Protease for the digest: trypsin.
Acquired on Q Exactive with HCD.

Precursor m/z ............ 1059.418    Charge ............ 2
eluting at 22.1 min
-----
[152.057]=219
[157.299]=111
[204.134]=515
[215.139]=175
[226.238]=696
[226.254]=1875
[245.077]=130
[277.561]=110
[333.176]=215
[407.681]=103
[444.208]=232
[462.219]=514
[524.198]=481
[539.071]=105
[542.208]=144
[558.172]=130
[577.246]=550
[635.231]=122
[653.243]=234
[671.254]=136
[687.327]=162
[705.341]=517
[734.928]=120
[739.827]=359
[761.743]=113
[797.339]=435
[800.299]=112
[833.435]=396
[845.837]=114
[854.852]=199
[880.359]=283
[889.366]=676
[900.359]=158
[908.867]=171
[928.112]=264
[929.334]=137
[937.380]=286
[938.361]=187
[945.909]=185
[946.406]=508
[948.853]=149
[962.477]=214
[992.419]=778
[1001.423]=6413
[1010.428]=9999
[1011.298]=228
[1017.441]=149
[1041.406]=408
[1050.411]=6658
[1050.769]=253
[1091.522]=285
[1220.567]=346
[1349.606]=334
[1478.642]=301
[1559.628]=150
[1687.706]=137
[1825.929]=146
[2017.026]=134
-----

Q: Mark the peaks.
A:
204.134  y2 +GK
333.176  y3 +E
462.219  y4 +E
577.246  y5 +D
705.341  y6 +K
833.435  y7 +K
962.477  y8 +E
1091.522  y9 +E
1220.567  y10 +E
1349.606  y11 +E
1478.642  y12 +E
739.827  y12++
797.339  y13++ +D
854.852  y14++ +D
938.361  y15++ +S(ph)
444.208  y4-H2O
687.327  y6-H2O
889.366  y15-H3PO4++
945.909  y16-H3PO4++
542.208  b5-H3PO4
671.254  b6-H3PO4
800.299  b7-H3PO4
929.334  b8-H3PO4
908.867  b15-H3PO4++
948.853  b15-H2O++
937.380  b16-H3PO4++
215.139  a2
1010.428  precursor-H3PO4++
1050.411  precursor-H2O++
245.077  internal DE

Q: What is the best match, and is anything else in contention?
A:
1. EIS(ph)DDEEEEEKKDEEGK | 0.99

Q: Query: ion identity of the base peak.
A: What appears at m/z 1010.428 is precursor-H3PO4++, namely the whole peptide after loss of phosphoric acid.

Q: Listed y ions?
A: y2, y3, y4, y5, y6, y7, y8, y9, y10, y11, y12, y13, y14 and y15.